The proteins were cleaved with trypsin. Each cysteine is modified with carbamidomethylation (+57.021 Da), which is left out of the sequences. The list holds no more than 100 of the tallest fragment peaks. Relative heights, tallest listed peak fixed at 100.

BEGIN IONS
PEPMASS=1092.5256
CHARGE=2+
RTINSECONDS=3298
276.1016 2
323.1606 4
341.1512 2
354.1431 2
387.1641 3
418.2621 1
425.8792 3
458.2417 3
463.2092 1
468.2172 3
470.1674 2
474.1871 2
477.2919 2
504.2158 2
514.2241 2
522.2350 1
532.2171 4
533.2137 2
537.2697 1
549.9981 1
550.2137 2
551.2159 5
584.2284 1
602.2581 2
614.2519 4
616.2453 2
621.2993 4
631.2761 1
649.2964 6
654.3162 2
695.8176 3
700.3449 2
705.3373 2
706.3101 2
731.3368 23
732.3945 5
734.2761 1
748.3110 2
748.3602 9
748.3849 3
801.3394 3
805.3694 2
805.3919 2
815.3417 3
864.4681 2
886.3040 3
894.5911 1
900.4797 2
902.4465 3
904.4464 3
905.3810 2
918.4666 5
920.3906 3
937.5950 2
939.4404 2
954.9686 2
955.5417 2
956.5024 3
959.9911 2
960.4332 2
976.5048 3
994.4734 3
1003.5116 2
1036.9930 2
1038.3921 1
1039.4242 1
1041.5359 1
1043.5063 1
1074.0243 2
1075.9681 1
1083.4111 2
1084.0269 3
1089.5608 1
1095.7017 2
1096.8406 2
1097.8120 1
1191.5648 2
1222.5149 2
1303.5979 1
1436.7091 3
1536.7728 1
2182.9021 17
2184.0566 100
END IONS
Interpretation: GNNTYVVGITGNFDDAQTAVK
Probability: 0.90
Mods: none
Error: -5.9 ppm
Share of listed intensity explained: 53%
Backbone bonds with an ion: 8 of 20
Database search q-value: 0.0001
Measured neutral mass: 2183.037 Da
What each peak is: y4 418.2621, y7 732.3945, y9 994.4734, y14 1436.7091, b4 387.1641, b6 649.2964, b7 748.3602, b8 805.3919, b9 918.4666, b5-H2O 532.2171, b6-H2O 631.2761, b7-NH3 731.3368, a6 621.2993, precursor-NH3 2+ 1084.0269, precursor 2184.0566